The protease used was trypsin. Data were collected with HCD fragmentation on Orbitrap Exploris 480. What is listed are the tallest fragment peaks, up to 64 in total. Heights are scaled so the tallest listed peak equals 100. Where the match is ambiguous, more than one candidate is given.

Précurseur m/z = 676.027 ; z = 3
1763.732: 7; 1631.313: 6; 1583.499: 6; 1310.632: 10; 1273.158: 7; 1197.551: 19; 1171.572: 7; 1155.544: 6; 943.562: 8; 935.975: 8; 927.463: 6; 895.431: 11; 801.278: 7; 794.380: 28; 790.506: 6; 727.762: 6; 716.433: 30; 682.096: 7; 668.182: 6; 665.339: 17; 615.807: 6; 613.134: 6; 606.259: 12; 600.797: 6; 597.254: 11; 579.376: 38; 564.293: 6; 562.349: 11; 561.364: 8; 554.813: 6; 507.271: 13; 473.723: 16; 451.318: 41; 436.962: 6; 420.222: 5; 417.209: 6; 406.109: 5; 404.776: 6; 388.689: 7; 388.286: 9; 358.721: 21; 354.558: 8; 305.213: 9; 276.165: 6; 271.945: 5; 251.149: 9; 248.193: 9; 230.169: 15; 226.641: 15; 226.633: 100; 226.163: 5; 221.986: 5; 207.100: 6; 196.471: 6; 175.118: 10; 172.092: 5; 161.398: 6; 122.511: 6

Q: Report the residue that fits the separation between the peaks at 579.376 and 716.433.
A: Delta = 137.057; match: histidine (H) (residue mass 137.059).

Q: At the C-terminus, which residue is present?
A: That is lysine (K).

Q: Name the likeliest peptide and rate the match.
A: [+304.2071]-SDGTETSTNLHQK[+304.2071] (99%)

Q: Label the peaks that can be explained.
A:
451.318  y1
579.376  y2
716.433  y3
794.380  b5
358.721  y3(2+)
1197.551  b9
665.339  b4
507.271  b2
562.349  y2-NH3
895.431  b6
1310.632  b10
305.213  whole tag
943.562  y5
561.364  y2-H2O
564.293  b3
226.163  y1(2+)

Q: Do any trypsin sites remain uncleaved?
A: It has none.

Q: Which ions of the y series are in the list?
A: y1, y2, y3 and y5.

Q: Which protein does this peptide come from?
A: Prolyl endopeptidase (Prep, Q9QUR6), residues 197 to 209.

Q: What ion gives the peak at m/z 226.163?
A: m/z 226.163 corresponds to y1(2+), i.e. the last residue (K), charge 2+.